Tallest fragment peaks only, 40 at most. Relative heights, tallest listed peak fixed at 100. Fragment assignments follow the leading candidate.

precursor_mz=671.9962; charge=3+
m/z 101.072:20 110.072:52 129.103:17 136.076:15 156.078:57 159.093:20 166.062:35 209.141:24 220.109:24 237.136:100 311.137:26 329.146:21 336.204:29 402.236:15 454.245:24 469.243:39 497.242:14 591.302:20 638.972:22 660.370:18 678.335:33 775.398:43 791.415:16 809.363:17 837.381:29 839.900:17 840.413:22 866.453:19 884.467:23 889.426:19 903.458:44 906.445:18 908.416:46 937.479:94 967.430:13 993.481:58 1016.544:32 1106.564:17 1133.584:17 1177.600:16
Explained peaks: 101.072 [Imm-Q], 110.072 [Imm-H], 156.078 [y(1)], 209.141 [a(2)], 237.136 [b(2)], 329.146 [internal-AGEA], 336.204 [b(3)], 454.245 [y(4)], 497.242 [y(9)++], 591.302 [y(5)], 638.972 [y(18)+++], 678.335 [y(6)], 791.415 [y(7)], 837.381 [b(8)], 889.426 [y(17)++], 906.445 [y(8)], 908.416 [b(9)], 993.481 [y(9)], 1106.564 [y(10)], 1177.600 [y(11)]
Sequence: VHVDEAGEALSDISHGIQH
Match confidence: almost certain
Alternative assignments: -
Modified residues: none; Chemical formula: C85H132N26O31; Calculated monoisotopic mass: 2012.9552 Da; Precursor error: +5.7 ppm; Source protein: CBS domain pair protein (DEACI_1390, A0A8S0WFI1); Protein positions: 122-140; Measured neutral mass: 2012.967 Da; Order not fixed by the main ion series: D4-E8, G16-Q18

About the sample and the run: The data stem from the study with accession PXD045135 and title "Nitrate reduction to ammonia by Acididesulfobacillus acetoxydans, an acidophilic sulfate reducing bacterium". Origin (species): Acididesulfobacillus acetoxydans. Sample details: strain: DSM 29876; material: cells; medium: anoxic basal medium with glycerol and yeast extract; time: mid-exponential phase; treatment: nitrate as electron acceptor (20 mM nitrate). The proteins had been digested by trypsin. Fragmentation by HCD; spectra measured on Orbitrap Exploris 480.